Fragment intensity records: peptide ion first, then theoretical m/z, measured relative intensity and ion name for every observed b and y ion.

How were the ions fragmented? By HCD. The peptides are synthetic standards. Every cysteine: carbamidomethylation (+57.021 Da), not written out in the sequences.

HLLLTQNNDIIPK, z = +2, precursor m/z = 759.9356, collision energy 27
147.113 4 y1
244.166 100 y2
251.150 53 b2
357.250 10 y3
364.234 17 b3
467.759 1 b8++
470.334 5 y4
477.318 16 b4
525.272 10 b9++
578.366 4 b5
581.814 2 b10++
585.361 1 y5
638.356 1 b11++
691.406 1 y12++
699.404 1 y6
706.425 5 b6
813.446 4 y7
820.468 3 b7
934.510 1 b8
941.505 5 y8
1042.553 18 y9
1049.537 24 b9
1155.637 19 y10
1162.621 31 b10
1268.721 45 y11
1275.706 66 b11
1381.805 6 y12

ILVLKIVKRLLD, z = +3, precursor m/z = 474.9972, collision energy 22
134.045 2 y1
227.175 17 b2
247.129 1 y2
322.708 1 y5++
326.244 1 b3
372.242 1 y6++
428.784 1 y7++
454.339 1 b8++
492.832 3 y8++
532.389 3 b9++
549.374 12 y9++
588.931 1 b10++
598.908 100 y10++
644.409 1 y5
645.473 1 b11++
655.450 40 y11++
743.477 1 y6
856.561 1 y7

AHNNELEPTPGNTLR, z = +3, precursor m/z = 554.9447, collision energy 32
175.119 5 y1
209.103 11 b2
283.620 4 b5++
288.203 1 y2
323.146 5 b3
329.188 45 y6++
340.162 2 b6++
379.711 3 y7++
389.251 2 y3
404.683 1 b7++
428.238 8 y8++
437.189 6 b4
453.209 2 b8++
503.294 4 y4
503.733 1 b9++
549.301 2 y10++
560.315 19 y5
566.232 35 b5
657.368 100 y6
679.316 23 b6
758.416 6 y7
808.358 34 b7
855.468 34 y8
984.511 2 y9
1006.459 1 b9

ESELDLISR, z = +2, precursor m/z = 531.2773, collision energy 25
175.119 6 y1
217.082 10 b2
262.151 52 y2
346.124 10 b3
358.719 4 y6++
375.235 49 y3
423.240 3 y7++
459.209 1 b4
466.756 2 y8++
488.319 45 y4
574.235 2 b5
603.346 100 y5
687.320 2 b6
716.430 47 y6
800.404 1 b7
845.473 24 y7
932.505 5 y8

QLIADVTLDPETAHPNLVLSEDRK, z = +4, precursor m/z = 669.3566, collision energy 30
147.113 1 y1
152.111 1 y2++
242.150 10 b2
303.214 6 y2
317.661 1 y5++
355.234 7 b3
418.241 3 y3
426.271 2 b4
493.935 1 y13+++
541.298 4 b5
547.283 2 y4
569.300 30 y15+++
585.828 6 y10++
607.643 4 y16+++
634.315 12 y5
640.366 6 b6
645.337 3 y17+++
654.357 6 y11++
689.875 4 y12++
740.399 10 y13++
741.414 8 b7
747.400 12 y6
804.921 9 y14++
846.468 4 y7
853.447 100 y15++
910.961 35 y16++
967.503 14 y17++
969.525 1 b9
1018.026 11 y18++
1067.561 2 y19++
1073.595 2 y9
1125.074 1 y20++
1170.648 20 y10
1307.707 3 y11

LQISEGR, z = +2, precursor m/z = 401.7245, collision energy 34
175.119 77 y1
232.140 25 y2
242.150 33 b2
361.183 8 y3
448.215 51 y4
561.299 100 y5
689.358 19 y6

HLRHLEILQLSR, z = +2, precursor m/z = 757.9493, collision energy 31
175.119 69 y1
251.150 46 b2
262.151 7 y2
365.235 12 y6++
375.235 6 y3
393.722 14 b6++
407.251 52 b3
450.264 21 b7++
503.294 13 y4
506.806 27 b8++
544.310 12 b4
554.827 7 y9++
570.835 66 b9++
616.378 12 y5
627.378 19 b10++
632.878 42 y10++
657.394 10 b5
670.893 9 b11++
689.420 23 y11++
729.462 47 y6
786.437 44 b6
858.504 21 y7
899.521 18 b7
971.588 23 y8
1012.605 18 b8
1108.647 100 y9
1140.664 17 b9
1253.748 6 b10
1340.780 19 b11

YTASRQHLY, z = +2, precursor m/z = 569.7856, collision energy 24
182.081 4 y1
265.118 7 b2
295.165 18 y2
422.707 37 b7++
432.224 4 y3
437.730 9 y7++
479.249 100 b8++
488.254 19 y8++
560.283 6 y4
579.289 1 b5
707.347 5 b6
716.384 1 y5
803.416 5 y6
844.406 27 b7
874.453 15 y7
975.501 3 y8